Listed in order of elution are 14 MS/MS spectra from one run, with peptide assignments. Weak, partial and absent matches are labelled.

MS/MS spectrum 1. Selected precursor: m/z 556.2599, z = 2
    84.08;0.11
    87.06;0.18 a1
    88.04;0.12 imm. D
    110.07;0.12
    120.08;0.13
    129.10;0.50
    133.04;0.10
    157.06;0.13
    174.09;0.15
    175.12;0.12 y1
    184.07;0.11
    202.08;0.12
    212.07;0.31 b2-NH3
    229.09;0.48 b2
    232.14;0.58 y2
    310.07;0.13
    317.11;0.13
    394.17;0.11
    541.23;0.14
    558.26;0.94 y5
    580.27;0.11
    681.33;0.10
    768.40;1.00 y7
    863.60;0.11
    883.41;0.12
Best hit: NNDPIPNN(deam)GR
P(correct): 0.98
Species: Dreissena polymorpha

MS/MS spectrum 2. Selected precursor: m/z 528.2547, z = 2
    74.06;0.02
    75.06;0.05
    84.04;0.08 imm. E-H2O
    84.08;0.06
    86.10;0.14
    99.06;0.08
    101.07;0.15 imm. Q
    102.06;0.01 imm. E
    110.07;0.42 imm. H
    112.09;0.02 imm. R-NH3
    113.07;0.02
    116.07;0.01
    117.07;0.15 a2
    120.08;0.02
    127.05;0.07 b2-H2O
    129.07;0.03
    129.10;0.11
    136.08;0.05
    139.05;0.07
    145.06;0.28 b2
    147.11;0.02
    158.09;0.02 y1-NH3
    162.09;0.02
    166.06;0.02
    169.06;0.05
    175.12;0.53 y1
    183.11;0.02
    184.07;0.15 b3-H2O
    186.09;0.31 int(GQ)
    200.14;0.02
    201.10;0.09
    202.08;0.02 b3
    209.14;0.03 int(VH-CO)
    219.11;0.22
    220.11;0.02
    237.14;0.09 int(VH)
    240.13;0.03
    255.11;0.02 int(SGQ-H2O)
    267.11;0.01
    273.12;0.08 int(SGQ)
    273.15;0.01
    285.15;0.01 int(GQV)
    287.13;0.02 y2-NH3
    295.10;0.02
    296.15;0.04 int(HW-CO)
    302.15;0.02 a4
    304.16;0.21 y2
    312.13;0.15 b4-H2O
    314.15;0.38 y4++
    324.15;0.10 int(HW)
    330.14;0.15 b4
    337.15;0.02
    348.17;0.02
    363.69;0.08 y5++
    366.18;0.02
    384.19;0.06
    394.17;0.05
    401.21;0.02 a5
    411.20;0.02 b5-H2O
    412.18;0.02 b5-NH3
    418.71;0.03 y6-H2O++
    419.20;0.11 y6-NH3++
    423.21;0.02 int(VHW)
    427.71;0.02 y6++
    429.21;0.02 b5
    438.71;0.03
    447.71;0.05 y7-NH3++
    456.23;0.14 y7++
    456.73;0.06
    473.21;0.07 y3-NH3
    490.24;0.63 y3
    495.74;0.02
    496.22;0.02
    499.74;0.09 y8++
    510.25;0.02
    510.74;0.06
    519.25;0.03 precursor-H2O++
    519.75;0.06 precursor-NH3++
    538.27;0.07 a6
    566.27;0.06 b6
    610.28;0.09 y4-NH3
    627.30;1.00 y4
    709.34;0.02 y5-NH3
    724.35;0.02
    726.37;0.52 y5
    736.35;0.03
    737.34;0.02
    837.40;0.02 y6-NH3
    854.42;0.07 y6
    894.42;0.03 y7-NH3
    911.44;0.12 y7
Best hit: GSGQVHWER
P(correct): 0.99
Specificity: one end was not made by the enzyme

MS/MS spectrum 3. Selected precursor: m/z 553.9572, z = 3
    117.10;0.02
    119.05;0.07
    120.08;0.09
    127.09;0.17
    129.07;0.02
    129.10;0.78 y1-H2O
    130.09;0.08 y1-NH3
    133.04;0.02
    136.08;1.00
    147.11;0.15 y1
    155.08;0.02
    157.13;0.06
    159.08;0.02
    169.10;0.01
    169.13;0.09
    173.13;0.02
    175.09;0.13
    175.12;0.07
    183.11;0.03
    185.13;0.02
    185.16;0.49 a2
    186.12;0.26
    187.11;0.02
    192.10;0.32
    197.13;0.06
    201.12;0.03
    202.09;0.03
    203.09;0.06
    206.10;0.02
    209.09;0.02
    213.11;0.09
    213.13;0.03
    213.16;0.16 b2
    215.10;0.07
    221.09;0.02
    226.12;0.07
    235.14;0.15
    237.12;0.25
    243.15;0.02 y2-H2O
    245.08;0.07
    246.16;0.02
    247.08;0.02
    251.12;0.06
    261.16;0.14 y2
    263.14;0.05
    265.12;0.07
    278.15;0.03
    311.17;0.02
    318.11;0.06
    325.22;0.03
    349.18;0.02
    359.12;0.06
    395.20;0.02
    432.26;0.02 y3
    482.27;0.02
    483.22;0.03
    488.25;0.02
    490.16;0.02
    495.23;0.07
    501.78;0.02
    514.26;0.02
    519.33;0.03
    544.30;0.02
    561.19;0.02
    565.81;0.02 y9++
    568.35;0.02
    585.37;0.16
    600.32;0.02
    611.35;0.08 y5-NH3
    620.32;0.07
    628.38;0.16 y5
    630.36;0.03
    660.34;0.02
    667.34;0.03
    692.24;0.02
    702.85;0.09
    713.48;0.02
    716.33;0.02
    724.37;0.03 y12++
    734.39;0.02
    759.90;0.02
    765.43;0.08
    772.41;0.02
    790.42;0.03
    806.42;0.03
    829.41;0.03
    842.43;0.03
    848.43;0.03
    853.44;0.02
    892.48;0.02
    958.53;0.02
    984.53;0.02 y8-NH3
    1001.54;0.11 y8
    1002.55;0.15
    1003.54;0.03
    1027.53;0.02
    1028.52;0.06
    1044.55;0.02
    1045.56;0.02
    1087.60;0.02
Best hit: VLAMDENMKPVK(carb)NK
P(correct): 0.70
Competing matches: (carb)-VLAMDENMKPVKNK (prob. 0.10)
The doubt is over which residue is modified.

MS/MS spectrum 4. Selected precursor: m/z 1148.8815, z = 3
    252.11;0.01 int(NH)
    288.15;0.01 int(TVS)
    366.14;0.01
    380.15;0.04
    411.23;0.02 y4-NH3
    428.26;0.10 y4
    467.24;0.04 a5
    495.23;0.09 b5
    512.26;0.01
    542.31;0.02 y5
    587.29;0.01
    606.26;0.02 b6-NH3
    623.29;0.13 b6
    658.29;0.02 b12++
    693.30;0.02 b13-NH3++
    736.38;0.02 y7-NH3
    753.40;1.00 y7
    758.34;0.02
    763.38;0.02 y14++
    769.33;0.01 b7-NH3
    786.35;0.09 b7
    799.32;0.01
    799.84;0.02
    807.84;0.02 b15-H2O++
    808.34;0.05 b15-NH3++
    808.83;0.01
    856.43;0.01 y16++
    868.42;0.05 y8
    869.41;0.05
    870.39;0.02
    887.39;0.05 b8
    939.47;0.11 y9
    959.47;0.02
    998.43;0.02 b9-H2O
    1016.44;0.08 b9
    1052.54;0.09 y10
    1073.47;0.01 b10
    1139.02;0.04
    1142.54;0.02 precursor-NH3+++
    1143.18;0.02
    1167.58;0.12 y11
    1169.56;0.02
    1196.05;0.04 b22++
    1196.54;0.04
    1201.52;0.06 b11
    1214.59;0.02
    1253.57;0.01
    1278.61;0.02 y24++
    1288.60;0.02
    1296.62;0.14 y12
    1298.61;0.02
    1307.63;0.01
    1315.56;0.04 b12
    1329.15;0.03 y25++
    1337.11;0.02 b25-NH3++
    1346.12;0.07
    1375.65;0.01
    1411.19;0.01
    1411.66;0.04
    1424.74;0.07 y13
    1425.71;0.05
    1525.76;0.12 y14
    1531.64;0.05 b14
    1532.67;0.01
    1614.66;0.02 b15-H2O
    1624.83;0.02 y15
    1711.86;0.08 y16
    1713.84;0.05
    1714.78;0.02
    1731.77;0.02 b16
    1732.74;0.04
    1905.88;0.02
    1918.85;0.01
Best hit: VGSNHQYTEGQNSETVSVTKEDIADPNNPGVR as its M+2 isotope
P(correct): 0.95
Species: Dreissena polymorpha

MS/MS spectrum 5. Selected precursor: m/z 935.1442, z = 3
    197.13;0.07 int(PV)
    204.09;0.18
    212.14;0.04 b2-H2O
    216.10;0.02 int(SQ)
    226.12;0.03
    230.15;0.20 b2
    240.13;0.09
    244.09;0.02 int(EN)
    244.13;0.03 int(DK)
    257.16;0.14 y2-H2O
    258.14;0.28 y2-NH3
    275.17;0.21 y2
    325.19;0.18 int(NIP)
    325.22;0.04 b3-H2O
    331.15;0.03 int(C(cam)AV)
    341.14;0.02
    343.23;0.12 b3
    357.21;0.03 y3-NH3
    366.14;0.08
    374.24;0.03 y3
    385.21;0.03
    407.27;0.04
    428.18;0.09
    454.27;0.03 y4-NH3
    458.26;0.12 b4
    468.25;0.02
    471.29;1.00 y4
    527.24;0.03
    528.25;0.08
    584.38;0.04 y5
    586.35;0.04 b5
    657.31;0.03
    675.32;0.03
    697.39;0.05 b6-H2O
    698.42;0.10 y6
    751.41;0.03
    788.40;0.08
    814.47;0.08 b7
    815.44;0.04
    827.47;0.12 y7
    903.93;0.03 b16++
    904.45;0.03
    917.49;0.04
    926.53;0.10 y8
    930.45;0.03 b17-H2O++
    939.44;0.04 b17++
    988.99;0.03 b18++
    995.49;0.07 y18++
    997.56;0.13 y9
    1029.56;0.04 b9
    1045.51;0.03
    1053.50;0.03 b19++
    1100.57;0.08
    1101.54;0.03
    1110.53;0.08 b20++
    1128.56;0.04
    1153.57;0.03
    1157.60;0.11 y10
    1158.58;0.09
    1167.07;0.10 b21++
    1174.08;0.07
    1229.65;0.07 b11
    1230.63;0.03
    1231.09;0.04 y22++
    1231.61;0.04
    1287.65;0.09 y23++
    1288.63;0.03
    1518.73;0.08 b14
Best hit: TKLDKEVSQAESSDKC(cam)AVENIPVQK
P(correct): 0.75

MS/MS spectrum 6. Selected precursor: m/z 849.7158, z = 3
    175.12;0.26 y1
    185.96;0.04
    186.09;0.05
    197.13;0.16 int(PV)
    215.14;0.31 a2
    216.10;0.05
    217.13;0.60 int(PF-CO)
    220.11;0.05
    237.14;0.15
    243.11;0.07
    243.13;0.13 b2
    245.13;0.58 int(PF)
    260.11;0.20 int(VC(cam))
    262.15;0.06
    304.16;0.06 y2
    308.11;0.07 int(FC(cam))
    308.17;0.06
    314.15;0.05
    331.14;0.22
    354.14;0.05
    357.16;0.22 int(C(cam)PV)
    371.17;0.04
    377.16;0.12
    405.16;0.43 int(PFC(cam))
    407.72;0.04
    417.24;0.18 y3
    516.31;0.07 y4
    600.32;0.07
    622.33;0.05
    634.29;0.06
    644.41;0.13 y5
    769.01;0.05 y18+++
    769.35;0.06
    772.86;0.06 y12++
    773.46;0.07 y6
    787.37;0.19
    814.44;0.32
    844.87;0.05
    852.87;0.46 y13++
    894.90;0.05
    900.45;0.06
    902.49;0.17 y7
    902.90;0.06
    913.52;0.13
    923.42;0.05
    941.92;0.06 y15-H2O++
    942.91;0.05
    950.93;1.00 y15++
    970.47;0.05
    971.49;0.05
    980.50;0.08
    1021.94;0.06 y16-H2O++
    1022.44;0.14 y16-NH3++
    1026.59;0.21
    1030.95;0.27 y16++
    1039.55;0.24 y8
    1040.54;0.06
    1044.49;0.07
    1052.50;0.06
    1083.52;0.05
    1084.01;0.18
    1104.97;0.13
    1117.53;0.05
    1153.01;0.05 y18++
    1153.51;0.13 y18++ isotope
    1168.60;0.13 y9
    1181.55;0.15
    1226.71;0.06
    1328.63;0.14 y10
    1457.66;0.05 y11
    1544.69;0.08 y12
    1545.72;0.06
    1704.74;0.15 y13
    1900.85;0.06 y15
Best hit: LEPFC(cam)PVC(cam)SEC(cam)EHEEKVLER
P(correct): 0.99
Species: Dreissena polymorpha
Specificity: one end was not made by the enzyme

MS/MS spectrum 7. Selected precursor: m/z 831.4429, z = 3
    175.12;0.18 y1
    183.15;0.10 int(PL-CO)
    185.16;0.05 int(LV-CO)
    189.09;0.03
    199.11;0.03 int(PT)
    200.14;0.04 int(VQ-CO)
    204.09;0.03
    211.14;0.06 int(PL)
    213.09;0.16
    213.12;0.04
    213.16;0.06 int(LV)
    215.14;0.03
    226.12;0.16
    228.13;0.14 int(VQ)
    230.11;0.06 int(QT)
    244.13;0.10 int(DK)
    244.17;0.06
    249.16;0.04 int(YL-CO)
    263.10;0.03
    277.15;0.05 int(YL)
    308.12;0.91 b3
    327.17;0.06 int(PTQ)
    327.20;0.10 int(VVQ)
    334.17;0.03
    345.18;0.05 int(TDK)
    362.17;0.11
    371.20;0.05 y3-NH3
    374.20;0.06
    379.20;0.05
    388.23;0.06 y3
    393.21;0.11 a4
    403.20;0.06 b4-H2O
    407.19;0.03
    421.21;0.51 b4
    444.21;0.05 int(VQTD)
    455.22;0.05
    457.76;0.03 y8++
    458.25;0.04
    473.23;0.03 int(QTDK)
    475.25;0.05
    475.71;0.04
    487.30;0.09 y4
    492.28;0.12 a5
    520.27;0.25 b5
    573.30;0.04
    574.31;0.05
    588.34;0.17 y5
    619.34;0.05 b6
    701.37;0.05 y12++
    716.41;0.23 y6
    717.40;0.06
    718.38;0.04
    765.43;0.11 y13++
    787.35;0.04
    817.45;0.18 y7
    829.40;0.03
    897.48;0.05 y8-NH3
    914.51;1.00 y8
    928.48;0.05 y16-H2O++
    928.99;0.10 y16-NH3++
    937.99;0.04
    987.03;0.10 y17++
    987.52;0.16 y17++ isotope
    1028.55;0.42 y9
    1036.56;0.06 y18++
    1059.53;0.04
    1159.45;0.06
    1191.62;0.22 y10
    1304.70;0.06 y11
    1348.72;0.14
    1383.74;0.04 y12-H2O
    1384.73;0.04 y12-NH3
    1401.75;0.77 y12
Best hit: SGYLVVQTDKPLYNPTQTVNVR
P(correct): 0.75

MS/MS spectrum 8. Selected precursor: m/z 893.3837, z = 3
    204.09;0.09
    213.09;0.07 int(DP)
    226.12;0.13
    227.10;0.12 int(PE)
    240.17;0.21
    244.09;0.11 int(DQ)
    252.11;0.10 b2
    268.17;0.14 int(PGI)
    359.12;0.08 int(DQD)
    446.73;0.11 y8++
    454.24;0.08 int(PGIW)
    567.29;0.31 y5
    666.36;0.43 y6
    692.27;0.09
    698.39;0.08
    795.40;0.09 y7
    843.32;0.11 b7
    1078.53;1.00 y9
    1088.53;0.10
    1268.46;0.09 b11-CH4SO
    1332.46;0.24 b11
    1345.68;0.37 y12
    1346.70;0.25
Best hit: NHNQM(ox)DSMDQDPGIWPEVGYATR as its M+1 isotope
P(correct): 0.55
Competing matches: NHNQMDSM(ox)DQDPGIWPEVGYATR as its M+1 isotope (prob. 0.30)
The doubt is over which residue is modified.
Species: Dreissena polymorpha

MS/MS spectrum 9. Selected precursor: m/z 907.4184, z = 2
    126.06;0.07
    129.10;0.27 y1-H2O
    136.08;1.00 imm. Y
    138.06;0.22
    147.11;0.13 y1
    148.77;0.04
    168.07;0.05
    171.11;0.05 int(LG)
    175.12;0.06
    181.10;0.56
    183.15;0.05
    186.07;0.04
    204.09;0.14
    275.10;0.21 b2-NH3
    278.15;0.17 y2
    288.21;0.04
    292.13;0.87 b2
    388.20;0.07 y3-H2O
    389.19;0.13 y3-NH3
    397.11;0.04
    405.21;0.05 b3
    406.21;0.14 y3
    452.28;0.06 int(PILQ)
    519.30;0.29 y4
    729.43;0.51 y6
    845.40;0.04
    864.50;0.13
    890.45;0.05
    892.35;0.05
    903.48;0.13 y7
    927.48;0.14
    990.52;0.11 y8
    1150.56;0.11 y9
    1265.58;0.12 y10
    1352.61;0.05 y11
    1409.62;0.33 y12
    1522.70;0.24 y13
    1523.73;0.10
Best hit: YQLGSDC(cam)SC(pam)PILQMK
P(correct): 0.90

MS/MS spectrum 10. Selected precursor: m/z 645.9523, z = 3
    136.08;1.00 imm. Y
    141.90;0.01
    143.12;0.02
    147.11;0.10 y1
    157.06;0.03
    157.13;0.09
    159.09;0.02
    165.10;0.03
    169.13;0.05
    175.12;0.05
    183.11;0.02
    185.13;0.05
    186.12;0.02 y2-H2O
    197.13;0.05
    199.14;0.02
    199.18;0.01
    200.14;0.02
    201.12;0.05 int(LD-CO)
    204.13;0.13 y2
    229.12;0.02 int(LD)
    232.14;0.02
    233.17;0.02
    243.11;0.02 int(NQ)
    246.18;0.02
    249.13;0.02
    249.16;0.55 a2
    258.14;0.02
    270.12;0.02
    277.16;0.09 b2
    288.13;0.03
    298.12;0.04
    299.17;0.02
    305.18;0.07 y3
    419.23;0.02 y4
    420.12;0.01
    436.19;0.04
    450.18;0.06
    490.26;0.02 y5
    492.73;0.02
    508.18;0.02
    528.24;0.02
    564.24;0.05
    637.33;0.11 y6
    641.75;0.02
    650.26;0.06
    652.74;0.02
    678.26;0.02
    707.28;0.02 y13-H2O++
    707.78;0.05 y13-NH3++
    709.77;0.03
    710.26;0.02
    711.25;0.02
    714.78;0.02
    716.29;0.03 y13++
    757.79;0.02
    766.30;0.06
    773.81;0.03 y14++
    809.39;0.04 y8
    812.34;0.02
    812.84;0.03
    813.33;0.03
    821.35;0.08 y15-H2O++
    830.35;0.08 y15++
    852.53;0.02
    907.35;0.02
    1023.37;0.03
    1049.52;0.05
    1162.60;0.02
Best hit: YILDNQNLDGDFANTGK with a calcium ion in place of two protons (+37.947 Da); the site is not settled
P(correct): 0.90
Species: Dreissena polymorpha

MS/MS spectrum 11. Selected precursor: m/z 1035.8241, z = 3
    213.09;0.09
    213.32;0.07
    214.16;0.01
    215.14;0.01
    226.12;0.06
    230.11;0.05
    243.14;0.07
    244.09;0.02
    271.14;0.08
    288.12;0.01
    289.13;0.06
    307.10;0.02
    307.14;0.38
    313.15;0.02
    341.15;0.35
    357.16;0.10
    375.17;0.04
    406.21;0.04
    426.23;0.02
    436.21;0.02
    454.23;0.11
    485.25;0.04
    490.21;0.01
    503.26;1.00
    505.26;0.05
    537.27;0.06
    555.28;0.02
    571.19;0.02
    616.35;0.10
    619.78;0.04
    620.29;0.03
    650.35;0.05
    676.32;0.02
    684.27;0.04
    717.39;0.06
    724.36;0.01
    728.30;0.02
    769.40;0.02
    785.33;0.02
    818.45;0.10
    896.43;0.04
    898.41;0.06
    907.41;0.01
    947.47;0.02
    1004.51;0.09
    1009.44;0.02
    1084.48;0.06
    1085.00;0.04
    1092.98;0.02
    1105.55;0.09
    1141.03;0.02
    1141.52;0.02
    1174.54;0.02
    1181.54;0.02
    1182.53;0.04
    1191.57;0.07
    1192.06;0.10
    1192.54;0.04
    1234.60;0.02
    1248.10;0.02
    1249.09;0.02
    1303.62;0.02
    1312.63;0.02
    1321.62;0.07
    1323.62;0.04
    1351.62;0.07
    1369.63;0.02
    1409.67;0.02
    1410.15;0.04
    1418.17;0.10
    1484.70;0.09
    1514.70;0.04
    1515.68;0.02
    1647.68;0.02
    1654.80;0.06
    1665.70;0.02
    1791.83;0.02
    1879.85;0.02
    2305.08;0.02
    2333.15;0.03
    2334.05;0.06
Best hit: no peptide assigned

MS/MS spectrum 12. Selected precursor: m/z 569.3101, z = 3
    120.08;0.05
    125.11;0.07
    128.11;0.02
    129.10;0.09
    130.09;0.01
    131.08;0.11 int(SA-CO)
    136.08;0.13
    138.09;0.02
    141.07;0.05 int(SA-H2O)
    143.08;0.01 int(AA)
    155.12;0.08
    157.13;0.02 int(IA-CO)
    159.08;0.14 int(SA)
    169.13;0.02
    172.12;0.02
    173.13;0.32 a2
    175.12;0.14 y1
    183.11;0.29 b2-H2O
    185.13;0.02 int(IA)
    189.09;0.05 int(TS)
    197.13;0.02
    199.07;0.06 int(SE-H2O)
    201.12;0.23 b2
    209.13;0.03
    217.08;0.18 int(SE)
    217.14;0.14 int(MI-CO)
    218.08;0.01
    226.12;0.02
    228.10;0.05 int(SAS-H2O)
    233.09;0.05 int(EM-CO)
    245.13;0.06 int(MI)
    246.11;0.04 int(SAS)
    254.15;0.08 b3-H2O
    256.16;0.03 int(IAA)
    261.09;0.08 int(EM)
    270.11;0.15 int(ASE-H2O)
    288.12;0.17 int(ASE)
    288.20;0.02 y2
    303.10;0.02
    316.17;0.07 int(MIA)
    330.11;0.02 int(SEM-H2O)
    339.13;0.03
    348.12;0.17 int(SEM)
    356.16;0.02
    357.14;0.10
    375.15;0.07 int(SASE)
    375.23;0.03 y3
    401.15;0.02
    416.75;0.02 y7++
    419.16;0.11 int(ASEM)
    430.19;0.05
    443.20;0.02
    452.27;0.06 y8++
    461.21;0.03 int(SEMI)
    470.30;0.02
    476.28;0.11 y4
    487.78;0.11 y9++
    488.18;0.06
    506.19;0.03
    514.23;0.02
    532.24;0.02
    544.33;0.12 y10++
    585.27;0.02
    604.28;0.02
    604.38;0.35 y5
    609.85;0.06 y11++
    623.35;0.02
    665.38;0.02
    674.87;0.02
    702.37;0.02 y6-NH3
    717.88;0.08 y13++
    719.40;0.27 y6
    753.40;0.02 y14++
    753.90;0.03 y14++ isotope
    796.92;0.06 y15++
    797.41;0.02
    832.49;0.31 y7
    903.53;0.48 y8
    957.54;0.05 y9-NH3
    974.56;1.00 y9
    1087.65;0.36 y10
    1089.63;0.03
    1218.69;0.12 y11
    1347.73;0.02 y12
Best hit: LSASEMIAALN(deam)KTSLR
P(correct): 0.99
Species: Dreissena polymorpha

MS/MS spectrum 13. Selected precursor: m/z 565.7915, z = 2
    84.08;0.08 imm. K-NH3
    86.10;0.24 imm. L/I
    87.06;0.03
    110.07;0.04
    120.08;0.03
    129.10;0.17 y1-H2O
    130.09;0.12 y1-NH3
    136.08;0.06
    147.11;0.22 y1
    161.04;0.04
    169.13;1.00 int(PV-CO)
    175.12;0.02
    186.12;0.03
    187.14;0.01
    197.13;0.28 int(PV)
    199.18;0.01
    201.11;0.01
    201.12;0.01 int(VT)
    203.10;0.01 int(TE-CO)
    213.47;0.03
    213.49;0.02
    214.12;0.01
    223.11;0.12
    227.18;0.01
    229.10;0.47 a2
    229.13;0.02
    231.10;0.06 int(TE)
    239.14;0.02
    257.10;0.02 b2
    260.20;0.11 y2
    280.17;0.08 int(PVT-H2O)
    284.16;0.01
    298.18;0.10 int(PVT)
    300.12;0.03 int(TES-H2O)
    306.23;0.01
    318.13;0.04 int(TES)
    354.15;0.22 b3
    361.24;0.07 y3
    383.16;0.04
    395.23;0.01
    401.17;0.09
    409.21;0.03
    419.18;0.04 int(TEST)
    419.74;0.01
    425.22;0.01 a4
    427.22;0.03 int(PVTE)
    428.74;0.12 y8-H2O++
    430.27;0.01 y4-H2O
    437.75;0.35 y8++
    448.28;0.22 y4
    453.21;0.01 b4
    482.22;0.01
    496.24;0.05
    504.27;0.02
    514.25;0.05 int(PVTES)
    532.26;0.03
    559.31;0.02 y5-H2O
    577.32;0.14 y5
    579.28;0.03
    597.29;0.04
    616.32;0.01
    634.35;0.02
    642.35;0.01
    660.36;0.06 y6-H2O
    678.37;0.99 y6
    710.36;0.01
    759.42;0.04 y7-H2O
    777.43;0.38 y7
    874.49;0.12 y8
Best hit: C(pyrocam)LPVTESTLK
P(correct): 0.75

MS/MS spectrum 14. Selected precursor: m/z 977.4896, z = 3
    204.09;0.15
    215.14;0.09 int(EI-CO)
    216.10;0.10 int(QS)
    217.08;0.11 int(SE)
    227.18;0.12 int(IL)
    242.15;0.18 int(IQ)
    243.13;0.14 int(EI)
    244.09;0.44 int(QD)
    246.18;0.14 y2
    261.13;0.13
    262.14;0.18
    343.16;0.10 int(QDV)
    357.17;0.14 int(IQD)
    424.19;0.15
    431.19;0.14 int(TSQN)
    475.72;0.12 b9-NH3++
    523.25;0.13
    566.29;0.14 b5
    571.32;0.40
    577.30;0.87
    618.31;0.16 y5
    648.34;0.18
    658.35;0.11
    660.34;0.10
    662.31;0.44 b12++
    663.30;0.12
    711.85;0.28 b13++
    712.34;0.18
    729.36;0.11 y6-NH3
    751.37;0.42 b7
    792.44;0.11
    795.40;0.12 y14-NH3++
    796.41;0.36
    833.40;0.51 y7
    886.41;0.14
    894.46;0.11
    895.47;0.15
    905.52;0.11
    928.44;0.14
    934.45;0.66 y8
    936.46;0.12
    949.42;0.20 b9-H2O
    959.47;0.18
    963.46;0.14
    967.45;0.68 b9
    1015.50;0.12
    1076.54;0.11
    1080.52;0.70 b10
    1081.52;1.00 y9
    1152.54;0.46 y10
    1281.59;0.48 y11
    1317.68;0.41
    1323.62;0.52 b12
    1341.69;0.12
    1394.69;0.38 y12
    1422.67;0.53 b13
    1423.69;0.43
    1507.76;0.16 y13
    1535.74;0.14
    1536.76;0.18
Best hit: HLDLSGQSEIQDVILEAFTSQNEEVK as its M+1 isotope
P(correct): 0.99
Species: Dreissena polymorpha

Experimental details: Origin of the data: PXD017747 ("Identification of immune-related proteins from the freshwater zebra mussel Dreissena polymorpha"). The sample was prepared from Dreissena polymorpha. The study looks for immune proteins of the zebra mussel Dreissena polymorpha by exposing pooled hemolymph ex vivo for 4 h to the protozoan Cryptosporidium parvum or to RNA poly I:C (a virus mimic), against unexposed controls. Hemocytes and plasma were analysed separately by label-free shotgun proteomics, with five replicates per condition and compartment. Digestion enzyme: trypsin. The spectra were recorded on Q Exactive HF.